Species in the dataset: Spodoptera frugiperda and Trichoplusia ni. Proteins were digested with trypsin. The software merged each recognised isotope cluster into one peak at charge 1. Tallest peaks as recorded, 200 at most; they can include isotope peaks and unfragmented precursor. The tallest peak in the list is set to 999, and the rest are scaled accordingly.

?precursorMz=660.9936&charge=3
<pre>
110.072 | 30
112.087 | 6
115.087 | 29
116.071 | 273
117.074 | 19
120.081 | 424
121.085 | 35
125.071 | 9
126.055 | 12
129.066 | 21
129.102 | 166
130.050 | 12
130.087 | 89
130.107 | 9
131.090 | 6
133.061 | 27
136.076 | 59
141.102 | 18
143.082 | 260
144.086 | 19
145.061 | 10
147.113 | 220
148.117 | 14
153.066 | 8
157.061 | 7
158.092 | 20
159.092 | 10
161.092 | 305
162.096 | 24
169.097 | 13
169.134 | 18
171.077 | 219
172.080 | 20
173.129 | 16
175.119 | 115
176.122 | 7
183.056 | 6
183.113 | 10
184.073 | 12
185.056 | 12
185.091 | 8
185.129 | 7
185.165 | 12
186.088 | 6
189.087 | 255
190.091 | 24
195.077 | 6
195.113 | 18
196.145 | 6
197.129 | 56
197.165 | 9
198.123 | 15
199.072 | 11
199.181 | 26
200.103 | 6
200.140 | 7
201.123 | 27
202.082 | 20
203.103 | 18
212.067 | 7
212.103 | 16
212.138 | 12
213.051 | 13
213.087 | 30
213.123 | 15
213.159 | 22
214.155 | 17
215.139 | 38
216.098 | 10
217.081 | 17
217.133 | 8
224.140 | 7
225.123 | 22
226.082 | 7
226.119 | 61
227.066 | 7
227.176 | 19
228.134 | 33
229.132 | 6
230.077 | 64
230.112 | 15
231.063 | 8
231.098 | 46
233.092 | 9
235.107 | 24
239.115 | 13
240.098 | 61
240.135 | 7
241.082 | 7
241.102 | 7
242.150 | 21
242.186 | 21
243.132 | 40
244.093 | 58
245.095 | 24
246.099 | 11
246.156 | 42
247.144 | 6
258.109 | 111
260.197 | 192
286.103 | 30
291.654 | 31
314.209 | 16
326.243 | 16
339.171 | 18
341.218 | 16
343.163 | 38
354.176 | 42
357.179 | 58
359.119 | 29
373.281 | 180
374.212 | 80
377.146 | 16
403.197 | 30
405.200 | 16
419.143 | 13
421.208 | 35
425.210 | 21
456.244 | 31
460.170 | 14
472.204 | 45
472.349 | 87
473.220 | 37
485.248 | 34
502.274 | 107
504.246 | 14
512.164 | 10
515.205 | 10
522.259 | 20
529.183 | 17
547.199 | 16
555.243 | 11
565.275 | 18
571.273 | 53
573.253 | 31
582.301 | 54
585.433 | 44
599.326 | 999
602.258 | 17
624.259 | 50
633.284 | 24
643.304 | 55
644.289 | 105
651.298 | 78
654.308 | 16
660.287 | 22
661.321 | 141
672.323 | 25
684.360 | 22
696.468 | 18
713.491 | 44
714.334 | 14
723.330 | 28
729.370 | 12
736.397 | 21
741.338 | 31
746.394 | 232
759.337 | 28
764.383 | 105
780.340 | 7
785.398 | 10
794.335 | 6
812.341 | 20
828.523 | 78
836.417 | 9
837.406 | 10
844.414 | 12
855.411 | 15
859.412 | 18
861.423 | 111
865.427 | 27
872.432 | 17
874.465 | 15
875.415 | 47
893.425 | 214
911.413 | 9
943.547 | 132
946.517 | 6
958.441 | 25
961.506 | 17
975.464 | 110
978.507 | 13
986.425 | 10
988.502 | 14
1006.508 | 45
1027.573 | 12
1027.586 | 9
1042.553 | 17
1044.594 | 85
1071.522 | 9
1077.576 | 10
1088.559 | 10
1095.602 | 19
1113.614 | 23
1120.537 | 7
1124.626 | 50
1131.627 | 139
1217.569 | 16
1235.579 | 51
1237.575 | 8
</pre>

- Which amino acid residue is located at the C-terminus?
  Arginine (R).

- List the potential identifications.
  KYETELEINDFPQQAR (prob. 99%)

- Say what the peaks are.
  112.087 [imm R-NH3], 120.081 [imm F], 121.085 [imm F isotope], 136.076 [imm Y], 158.092 [y1-NH3], 175.119 [y1], 176.122 [y1 isotope], 229.132 [y2-NH3], 246.156 [y2], 291.654 [y5-NH3^2+], 343.163 [internal-IND], 354.176 [internal-PQQ], 357.179 [internal-EIN], 374.212 [y3], 377.146 [internal-NDF], 403.197 [b3-H2O], 421.208 [b3], 472.204 [internal-EIND], 485.248 [y4-NH3], 502.274 [y4], 504.246 [b4-H2O], 522.259 [b4], 582.301 [y5-NH3], 599.326 [y5], 633.284 [b5-H2O], 651.298 [b5], 729.370 [y6-NH3], 746.394 [y6], 764.383 [b6], 859.412 [b14-H2O^2+], 861.423 [y7], 865.427 [a7], 875.415 [b7-H2O], 893.425 [b7], 958.441 [y8-NH3], 975.464 [y8], 988.502 [b8-H2O], 1006.508 [b8], 1071.522 [y9-NH3], 1235.579 [b10]

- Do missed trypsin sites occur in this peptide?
  1 altogether: after K1.